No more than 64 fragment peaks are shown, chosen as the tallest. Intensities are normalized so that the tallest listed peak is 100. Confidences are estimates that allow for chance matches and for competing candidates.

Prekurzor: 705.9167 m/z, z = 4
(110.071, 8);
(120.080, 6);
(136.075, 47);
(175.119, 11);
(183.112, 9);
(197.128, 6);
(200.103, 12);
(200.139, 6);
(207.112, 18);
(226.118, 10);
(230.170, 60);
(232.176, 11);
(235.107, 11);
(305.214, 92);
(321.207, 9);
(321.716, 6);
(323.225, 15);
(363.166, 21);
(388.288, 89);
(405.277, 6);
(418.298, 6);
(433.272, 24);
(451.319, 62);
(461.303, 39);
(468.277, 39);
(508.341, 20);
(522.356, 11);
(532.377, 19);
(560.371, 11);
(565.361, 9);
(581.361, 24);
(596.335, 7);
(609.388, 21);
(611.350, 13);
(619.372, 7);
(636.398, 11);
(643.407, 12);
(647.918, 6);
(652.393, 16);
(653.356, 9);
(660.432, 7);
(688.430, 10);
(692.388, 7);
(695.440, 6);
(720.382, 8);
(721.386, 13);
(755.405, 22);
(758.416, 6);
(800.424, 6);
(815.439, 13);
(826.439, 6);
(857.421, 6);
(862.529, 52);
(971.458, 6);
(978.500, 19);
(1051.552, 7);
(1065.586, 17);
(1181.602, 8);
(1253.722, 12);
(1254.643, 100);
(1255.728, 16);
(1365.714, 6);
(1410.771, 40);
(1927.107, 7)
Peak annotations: y1 +K[TMTpro] 451.319; y2 +N 565.361; y3 +S 652.393; y5 +PL 862.529; y6 2+ +K[TMTpro] 647.918; y12 1927.107; b2 +YA 235.107; b3 +Q 363.166; a2 207.112; QVK[TMTpro] internal 660.432; YVK[TMTpro] internal 695.440; immonium Y 136.075; cleaved tag 305.214
Rank 1: YAQVK[TMTpro]PDGTYVK[TMTpro]PLSNK[TMTpro] [99%]
Modifications: a TMTpro tag on K5, a TMTpro tag on K12 and a TMTpro tag on K17
Molecular formula: C111[13C]21H213N25[15N]6O35
Theoretical neutral mass: 2819.6367 Da
Matched intensity: 29%
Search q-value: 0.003
Precursor neutral mass: 2819.638 Da
Residues the ladder does not order: Y1-A2, V4-K5, P6-V11, P13-L14

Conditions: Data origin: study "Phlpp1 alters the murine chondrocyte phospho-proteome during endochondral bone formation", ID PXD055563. The analysed material came from Mus musculus. The sample: material: chondrocytes; extract: total protein (unenriched); fraction: 01. Protein cleavage by trypsin. The instrument in this experiment was Orbitrap Fusion Lumos.